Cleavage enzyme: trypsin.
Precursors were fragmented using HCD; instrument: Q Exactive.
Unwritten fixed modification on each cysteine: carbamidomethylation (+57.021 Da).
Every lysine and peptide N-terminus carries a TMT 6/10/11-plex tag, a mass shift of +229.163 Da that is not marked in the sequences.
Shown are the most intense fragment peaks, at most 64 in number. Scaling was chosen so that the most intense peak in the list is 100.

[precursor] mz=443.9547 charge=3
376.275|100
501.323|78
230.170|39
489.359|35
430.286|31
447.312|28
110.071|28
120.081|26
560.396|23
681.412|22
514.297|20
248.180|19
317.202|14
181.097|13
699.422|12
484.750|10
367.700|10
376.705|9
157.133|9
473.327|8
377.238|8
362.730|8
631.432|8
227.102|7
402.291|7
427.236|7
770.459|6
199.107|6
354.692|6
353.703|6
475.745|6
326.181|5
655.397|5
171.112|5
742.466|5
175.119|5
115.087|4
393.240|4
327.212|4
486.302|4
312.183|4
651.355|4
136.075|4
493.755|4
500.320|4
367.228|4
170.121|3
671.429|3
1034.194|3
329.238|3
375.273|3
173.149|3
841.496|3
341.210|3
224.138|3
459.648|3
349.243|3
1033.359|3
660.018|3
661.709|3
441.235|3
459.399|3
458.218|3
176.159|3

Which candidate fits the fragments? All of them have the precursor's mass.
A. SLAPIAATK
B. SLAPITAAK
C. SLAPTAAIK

It is C, SLAPTAAIK. Count of matched b and y ions: 4 for A, 5 for B and 10 for C.

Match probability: 0.99
Assigned peaks: y1 (376.275) | y2 (489.359) | y3 (560.396) | y4 (631.432) | b1 (317.202) | b2 (430.286) | b3 (501.323) | b5 (699.422) | b6 (770.459) | b7 (841.496) | b5-H2O (681.412) | a2 (402.291) | a3 (473.327) | a5 (671.429) | a6 (742.466) | internal PT-CO (171.112) | internal PT-H2O (181.097) | internal PT (199.107) | tag ion (230.170)